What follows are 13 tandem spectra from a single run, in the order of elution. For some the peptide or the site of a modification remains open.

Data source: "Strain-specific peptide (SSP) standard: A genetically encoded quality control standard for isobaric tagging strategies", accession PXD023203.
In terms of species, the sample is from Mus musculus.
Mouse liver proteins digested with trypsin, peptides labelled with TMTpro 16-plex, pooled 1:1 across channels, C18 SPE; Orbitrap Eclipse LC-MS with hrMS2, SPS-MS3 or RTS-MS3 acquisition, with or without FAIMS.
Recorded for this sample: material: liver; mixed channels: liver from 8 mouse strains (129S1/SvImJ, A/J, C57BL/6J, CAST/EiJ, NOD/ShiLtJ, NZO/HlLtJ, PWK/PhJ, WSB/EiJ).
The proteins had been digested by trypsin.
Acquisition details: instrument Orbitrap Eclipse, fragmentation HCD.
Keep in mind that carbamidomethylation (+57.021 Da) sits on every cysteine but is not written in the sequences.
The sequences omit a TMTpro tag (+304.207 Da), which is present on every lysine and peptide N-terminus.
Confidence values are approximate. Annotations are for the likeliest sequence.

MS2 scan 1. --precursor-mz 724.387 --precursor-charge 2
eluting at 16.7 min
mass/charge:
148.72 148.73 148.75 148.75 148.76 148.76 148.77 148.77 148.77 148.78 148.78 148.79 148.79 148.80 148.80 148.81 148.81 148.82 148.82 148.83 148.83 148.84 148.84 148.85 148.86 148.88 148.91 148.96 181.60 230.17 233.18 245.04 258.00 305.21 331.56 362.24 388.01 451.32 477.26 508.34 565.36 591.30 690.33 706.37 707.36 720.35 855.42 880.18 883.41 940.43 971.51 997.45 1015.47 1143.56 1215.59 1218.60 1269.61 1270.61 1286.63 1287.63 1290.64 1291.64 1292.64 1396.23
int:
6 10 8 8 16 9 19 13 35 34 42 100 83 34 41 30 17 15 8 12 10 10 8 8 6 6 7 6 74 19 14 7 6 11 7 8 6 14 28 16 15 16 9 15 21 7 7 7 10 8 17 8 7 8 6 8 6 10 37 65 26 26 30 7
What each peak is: 451.32: y1 +K, 508.34: y2 +G, 565.36: y3 +G, 971.51: y6 +NT(fo)Y, 362.24: b1 +G, 477.26: b2 +D, 591.30: b3 +N, 720.35: b4 +T(fo), 883.41: b5 +Y, 940.43: b6 +G, 997.45: b7 +G, 855.42: a5, 305.21: intact tag
Call: GDNT(fo)YGGK
Probability: 40%
Competing matches: none

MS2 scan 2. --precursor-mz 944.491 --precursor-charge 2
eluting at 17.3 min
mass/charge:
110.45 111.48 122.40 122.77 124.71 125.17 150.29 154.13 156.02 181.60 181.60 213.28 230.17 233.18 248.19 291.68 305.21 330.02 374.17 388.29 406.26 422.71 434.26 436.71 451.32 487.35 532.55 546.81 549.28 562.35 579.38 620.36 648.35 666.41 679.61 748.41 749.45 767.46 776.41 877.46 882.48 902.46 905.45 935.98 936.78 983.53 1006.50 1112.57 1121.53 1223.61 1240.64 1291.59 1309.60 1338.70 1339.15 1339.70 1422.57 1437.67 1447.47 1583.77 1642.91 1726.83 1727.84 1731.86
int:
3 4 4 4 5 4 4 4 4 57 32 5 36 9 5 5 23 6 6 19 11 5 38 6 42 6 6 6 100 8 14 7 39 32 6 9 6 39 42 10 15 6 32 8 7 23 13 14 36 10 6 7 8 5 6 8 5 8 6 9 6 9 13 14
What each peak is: 451.32: y1 +K, 579.38: y2 +Q, 666.41: y3 +S, 767.46: y4 +T, 882.48: y5 +D, 983.53: y6 +T, 1112.57: y7 +E, 1240.64: y8 +Q, 1339.70: y9 +V, 434.26: b1 +E, 549.28: b2 +D, 648.35: b3 +V, 776.41: b4 +Q, 905.45: b5 +E, 1006.50: b6 +T, 1121.53: b7 +D, 1309.60: b9 +TS, 1437.67: b10 +Q, 562.35: y2-NH3, 749.45: y4-H2O, 1223.61: y8-NH3, 1291.59: b9-H2O, 406.26: a1, 620.36: a3, 748.41: a4, 877.46: a5, 935.98: prec-NH3^2+, 305.21: intact tag
Call: EDVQETDTSQK
Probability: 99%
Competing matches: none

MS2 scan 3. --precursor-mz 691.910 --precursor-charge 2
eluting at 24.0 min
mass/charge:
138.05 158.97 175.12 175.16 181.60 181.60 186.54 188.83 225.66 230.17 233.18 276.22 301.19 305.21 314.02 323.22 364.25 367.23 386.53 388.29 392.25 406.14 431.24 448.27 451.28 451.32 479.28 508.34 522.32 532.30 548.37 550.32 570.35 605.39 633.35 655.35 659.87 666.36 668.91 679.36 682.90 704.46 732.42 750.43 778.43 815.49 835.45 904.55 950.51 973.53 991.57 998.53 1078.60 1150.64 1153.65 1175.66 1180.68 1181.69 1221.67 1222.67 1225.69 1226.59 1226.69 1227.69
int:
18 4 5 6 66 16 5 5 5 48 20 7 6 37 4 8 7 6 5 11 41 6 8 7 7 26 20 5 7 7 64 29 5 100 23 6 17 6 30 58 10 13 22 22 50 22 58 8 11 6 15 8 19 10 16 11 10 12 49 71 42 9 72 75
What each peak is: 451.32: y1 +K, 548.37: y2 +P, 605.39: y3 +G, 704.46: y4 +V, 904.55: y6 +AT(fo), 991.57: y7 +S, 392.25: b1 +S, 479.28: b2 +S, 550.32: b3 +A, 679.36: b4 +T(fo), 778.43: b5 +V, 835.45: b6 +G, 815.49: y5-H2O, 532.30: b3-H2O, 364.25: a1, 451.28: a2, 522.32: a3, 750.43: a5, 682.90: prec-H2O^2+, 305.21: intact tag
Call: SSAT(fo)VGPK
Probability: 90%
Competing matches: none

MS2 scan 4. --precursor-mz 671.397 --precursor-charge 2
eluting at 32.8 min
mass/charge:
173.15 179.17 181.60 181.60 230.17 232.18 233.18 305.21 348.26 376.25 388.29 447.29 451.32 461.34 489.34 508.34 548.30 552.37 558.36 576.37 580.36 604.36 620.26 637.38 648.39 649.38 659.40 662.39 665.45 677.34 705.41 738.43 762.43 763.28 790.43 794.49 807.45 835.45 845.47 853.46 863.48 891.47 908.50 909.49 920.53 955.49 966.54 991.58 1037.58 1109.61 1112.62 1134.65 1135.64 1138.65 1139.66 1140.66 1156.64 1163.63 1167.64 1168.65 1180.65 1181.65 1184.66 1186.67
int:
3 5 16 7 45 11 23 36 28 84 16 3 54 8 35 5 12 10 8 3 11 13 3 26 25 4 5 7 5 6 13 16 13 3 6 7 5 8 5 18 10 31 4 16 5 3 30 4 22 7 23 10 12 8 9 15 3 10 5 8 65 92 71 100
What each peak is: 451.32: y1 +K, 580.36: y2 +E, 637.38: y3 +G, 738.43: y4 +T, 853.46: y5 +S(fo), 966.54: y6 +L, 376.25: b1 +A, 489.34: b2 +L, 604.36: b3 +S(fo), 705.41: b4 +T, 762.43: b5 +G, 891.47: b6 +E, 835.45: y5-H2O, 348.26: a1, 461.34: a2, 576.37: a3, 863.48: a6, 662.39: prec-H2O^2+, 305.21: intact tag
Call: ALS(fo)TGEK
Probability: 85%
Competing matches: none

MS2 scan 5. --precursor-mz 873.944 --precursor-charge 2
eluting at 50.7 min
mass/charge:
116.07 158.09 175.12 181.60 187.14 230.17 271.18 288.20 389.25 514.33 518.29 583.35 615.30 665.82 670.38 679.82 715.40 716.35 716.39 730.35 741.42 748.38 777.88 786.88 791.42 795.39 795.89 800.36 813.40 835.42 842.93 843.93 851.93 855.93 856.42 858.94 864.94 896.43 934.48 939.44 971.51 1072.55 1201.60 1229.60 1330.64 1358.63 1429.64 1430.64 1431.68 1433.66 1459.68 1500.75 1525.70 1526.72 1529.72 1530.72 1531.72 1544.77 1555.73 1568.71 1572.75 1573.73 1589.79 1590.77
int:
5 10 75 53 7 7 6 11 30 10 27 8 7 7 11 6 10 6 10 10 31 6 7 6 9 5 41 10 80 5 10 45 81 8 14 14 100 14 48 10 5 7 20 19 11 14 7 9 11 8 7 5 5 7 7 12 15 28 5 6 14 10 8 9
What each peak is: 175.12: y1 +R, 288.20: y2 +L, 389.25: y3 +T, 518.29: y4 +E, 748.38: y6 +TE, 934.48: y8 +SV, 813.40: b5, 1229.60: b9, 1358.63: b10 +E, 1459.68: b11 +T, 158.09: y1-NH3, 271.18: y2-NH3, 795.39: b5-H2O, 1201.60: a9, 1330.64: a10, 1431.68: a11, 864.94: prec-H2O^2+
Call: GLNSDSVTEETLR + a sodium ion in place of a proton (+21.982 Da) (site open)
Probability: 90%
Competing matches: none

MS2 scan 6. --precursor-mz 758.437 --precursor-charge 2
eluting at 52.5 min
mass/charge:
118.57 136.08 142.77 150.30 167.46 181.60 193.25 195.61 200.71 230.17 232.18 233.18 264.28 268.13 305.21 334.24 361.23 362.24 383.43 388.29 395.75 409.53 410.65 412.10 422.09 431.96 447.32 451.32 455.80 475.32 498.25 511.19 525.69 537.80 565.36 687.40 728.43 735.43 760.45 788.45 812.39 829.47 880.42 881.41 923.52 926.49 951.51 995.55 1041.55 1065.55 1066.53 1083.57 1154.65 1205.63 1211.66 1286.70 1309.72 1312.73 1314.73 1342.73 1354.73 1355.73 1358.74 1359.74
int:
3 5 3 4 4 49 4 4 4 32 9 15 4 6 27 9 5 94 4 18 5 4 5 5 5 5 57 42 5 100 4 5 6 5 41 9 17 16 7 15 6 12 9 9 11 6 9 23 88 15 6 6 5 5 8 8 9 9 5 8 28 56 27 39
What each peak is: 451.32: y1 +K, 565.36: y2 +N, 728.43: y3 +Y, 829.47: y4 +T, 1041.55: y6 +PS(fo), 362.24: b1 +G, 475.32: b2 +L, 687.40: b4 +PS(fo), 788.45: b5 +T, 951.51: b6 +Y, 1065.55: b7 +N, 926.49: y5-H2O, 334.24: a1, 447.32: a2, 760.45: a5, 923.52: a6, 136.08: immonium Y, 305.21: intact tag
Call: GLPS(fo)TYNK
Probability: 90%
Competing matches: none

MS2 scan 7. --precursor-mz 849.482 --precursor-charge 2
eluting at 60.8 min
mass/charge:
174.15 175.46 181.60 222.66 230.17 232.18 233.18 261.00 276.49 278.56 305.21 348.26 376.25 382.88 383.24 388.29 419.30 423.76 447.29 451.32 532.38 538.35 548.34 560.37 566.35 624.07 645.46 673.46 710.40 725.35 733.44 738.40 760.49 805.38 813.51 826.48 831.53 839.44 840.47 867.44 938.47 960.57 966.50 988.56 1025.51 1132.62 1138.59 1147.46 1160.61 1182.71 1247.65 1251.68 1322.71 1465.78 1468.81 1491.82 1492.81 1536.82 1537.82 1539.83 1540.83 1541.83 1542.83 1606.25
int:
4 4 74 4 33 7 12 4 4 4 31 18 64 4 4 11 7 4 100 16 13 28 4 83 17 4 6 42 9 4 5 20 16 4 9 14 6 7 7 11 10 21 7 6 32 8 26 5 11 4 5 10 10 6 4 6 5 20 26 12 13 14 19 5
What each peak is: 451.32: y1 +K, 566.35: y2 +S(fo), 738.40: y4 +GD, 867.44: y5 +E, 938.47: y6 +A, 1025.51: y7 +S, 1138.59: y8 +I, 1251.68: y9 +I, 1322.71: y10 +A, 376.25: b1 +A, 447.29: b2 +A, 560.37: b3 +I, 673.46: b4 +I, 760.49: b5 +S, 831.53: b6 +A, 960.57: b7 +E, 1132.62: b9 +GD, 1247.65: b10 +S(fo), 548.34: y2-H2O, 813.51: b6-H2O, 348.26: a1, 419.30: a2, 532.38: a3, 645.46: a4, 840.47: prec-H2O^2+, 305.21: intact tag
Call: AAIISAEGDS(fo)K
Probability: 90%
Competing matches: none

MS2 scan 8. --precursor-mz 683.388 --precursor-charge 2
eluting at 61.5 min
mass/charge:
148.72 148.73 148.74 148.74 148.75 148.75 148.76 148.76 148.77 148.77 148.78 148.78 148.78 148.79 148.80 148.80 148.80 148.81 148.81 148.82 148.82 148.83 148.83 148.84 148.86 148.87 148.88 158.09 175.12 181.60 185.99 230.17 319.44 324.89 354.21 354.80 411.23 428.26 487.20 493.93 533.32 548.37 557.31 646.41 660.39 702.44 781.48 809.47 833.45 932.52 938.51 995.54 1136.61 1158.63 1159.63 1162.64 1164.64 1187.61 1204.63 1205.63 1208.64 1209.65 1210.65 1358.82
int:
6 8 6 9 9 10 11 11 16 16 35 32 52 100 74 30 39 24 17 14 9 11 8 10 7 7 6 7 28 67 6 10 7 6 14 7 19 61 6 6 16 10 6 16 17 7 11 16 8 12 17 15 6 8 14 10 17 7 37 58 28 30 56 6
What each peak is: 175.12: y1 +R, 428.26: y4 +GPV, 557.31: y5 +E, 833.45: y7 +LY, 932.52: y8 +V, 533.32: b2 +T(fo)V, 646.41: b3 +L, 809.47: b4 +Y, 938.51: b5 +E, 995.54: b6 +G, 158.09: y1-NH3, 354.21: y3-NH3, 411.23: y4-NH3, 781.48: a4
Call: T(fo)VLYEGPVR
Probability: 90%
Competing matches: none

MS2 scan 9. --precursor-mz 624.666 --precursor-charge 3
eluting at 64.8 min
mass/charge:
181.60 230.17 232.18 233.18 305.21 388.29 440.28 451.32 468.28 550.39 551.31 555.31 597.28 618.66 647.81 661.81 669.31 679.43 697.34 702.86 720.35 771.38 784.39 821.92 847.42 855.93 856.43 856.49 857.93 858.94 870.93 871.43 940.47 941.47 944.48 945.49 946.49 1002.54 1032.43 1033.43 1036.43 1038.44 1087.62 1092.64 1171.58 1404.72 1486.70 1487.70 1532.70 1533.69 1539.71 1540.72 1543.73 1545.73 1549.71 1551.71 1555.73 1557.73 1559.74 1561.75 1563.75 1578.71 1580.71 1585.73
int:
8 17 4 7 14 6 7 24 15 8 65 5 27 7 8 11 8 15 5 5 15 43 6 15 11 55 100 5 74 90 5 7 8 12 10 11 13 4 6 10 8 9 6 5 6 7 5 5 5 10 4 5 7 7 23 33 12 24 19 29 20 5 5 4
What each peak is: 451.32: y1 +K, 550.39: y2 +V, 1002.54: y6, 551.31: y7^2+ +V, 1404.72: y10 +STD, 702.86: y10^2+, 468.28: b1 +Y, 555.31: b2 +S, 771.38: b4 +TD, 1171.58: b8, 440.28: a1, 618.66: prec-H2O^3+, 305.21: intact tag
Call: YSTDVSVDEVK, carrying a sodium ion in place of a proton (+21.982 Da) at an undetermined site
Probability: 90%
Competing matches: none

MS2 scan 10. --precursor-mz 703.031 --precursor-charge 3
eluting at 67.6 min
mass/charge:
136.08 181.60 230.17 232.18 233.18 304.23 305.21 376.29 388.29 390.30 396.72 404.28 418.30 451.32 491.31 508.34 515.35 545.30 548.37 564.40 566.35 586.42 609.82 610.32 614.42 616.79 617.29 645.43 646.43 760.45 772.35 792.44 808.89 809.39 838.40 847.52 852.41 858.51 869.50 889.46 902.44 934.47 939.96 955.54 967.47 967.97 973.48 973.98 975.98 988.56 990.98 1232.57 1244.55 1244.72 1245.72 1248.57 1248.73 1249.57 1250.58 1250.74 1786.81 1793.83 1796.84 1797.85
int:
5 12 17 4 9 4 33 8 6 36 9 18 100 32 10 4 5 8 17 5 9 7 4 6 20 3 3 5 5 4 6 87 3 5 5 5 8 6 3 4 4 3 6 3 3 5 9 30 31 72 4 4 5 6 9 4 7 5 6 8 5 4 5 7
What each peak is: 451.32: y1 +K, 564.40: y2 +L, 869.50: y5 +PGE(na), 545.30: y7^2+ +GY, 609.82: y8^2+ +E, 808.89: y12^2+, 852.41: y13^2+ +S, 404.28: b1 +V, 491.31: b2 +S, 889.46: b6, 376.29: a1, 136.08: immonium Y, 305.21: intact tag, 809.39: y12^2+ iso1
Call: VSPDGEEGYPGELK plus a sodium ion in place of a proton (+21.982 Da), site not determined
Probability: 40%
Competing matches: none

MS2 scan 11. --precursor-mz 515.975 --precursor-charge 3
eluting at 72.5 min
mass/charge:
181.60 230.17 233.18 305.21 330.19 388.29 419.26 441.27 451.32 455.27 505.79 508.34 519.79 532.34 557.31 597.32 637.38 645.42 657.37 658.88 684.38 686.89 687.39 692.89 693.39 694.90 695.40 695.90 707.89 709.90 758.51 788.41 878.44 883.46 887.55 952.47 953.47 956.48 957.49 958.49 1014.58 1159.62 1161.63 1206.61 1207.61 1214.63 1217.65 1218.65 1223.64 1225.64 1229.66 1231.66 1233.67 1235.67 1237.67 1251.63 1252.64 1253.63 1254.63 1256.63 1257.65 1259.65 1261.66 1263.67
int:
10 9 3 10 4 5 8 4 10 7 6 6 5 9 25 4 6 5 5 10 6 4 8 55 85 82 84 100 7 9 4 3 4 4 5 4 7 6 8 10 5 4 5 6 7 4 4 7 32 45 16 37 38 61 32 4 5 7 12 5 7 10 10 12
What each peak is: 451.32: y1 +K, 508.34: y2 +G, 330.19: y3^2+ +E(na), 788.41: y4 +E, 1014.58: y6 +IL, 419.26: b1 +N, 532.34: b2 +I, 645.42: b3 +I, 758.51: b4 +L, 887.55: b5 +E, 305.21: intact tag
Call: NIILEEGK, carrying a sodium ion in place of a proton (+21.982 Da) at an undetermined site
Probability: 40%
Competing matches: none

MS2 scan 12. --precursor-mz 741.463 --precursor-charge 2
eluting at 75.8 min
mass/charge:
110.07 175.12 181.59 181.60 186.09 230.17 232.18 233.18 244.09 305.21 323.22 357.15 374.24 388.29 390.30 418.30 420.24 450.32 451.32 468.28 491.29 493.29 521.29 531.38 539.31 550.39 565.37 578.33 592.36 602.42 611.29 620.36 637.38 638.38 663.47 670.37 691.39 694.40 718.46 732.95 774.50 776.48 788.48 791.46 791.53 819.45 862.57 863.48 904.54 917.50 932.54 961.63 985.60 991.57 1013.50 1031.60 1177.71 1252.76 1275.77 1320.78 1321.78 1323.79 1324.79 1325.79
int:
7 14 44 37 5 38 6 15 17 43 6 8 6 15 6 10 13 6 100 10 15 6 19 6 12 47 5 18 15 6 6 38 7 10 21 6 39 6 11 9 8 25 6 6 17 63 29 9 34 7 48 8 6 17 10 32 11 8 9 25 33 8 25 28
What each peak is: 451.32: y1 +K, 550.39: y2 +V, 663.47: y3 +L, 791.53: y4 +Q, 862.57: y5 +A, 961.63: y6 +V, 420.24: b1 +S(fo), 521.29: b2 +T, 620.36: b3 +V, 691.39: b4 +A, 819.45: b5 +Q, 932.54: b6 +L, 1031.60: b7 +V, 774.50: y4-NH3, 493.29: a2, 592.36: a3, 791.46: a5, 904.54: a6, 732.95: prec-NH3^2+, 305.21: intact tag
Call: S(fo)TVAQLVK
Probability: 85%
Competing matches: ST(fo)VAQLVK [5%]
Too few site-determining ions to place the modification firmly.

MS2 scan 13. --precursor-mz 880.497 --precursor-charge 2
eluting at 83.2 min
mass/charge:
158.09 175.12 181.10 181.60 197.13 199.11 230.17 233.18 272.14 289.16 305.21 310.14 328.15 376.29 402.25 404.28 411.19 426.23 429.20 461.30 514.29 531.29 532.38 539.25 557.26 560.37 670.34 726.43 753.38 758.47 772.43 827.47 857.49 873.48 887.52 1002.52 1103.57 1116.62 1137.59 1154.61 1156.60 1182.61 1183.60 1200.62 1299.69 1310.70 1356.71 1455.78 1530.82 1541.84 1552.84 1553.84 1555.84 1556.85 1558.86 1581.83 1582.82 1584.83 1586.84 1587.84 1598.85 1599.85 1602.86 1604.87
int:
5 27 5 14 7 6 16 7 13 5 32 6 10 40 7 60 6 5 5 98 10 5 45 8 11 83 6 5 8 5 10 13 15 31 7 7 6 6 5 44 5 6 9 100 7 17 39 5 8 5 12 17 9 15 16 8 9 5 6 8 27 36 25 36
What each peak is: 175.12: y1 +R, 289.16: y2 +N, 402.25: y3 +L, 531.29: y4 +T(fo), 772.43: y7 +GAL, 873.48: y8 +T, 1002.52: y9 +E, 1103.57: y10 +T, 1200.62: y11 +P, 1299.69: y12 +V, 1356.71: y13 +G, 404.28: b1 +V, 461.30: b2 +G, 560.37: b3 +V, 758.47: b5 +PT, 887.52: b6 +E, 1116.62: b9 +TGA, 158.09: y1-NH3, 272.14: y2-NH3, 1182.61: y11-H2O, 1183.60: y11-NH3, 670.34: y13-NH3^2+, 376.29: a1, 532.38: a3, 181.10: int. PT-H2O, 197.13: int. VP, 199.11: int. PT, 310.14: int. PTE-H2O, 328.15: int. PTE, 429.20: int. PTET, 557.26: int. PTETGA, 305.21: intact tag
Call: VGVPTETGALT(fo)LNR
Probability: 90%
Competing matches: none